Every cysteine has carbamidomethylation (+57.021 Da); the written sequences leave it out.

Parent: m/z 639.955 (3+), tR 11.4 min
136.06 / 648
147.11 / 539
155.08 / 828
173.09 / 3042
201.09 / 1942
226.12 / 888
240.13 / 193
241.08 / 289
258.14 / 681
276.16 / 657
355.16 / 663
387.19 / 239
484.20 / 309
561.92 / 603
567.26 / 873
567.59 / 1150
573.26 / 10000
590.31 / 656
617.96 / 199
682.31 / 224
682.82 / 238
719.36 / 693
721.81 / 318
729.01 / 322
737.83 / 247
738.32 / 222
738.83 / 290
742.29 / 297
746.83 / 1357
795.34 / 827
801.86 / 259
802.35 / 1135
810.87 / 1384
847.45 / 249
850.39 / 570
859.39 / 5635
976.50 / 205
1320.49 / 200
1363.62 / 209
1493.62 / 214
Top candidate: AEPQEEEEEKEGKEEK
Assignment confidence: 99%
Alternatives: none
PTMs: none
Formula: C78H124N20O36
Calculated mass: 1916.8487 Da
Intensity explained: 82%
Measured neutral mass: 1916.843 Da
Fragment assignments: 147.11 = y1 | 276.16 = y2 | 590.31 = y5 | 719.36 = y6 | 847.45 = y7 | 976.50 = y8 | 1363.62 = y11 | 682.31 = y11^2 | 746.83 = y12^2 | 810.87 = y13^2 | 859.39 = y14^2 | 573.26 = y14^3 | 201.09 = b2 | 258.14 = y2-H2O | 387.19 = y3-H2O | 737.83 = y12-H2O^2 | 738.32 = y12-NH3^2 | 801.86 = y13-H2O^2 | 802.35 = y13-NH3^2 | 850.39 = y14-H2O^2 | 173.09 = a2 | 226.12 = int(PQ) | 355.16 = int(EPQ) | 742.29 = int(PQEEEE) | 738.83 = y12-NH3^2 M+1

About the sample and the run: Sample organism: Homo sapiens. Conditions of this sample: material: peripheral blood mononuclear cell nuclear extract; treatment: none (nuclear proteome); extract: nuclear extract, FASP digest; method: label-free, SAX fractionation; fraction: SAX pH 3. Proteins were subjected to digestion with trypsin. The method of fragmentation was HCD.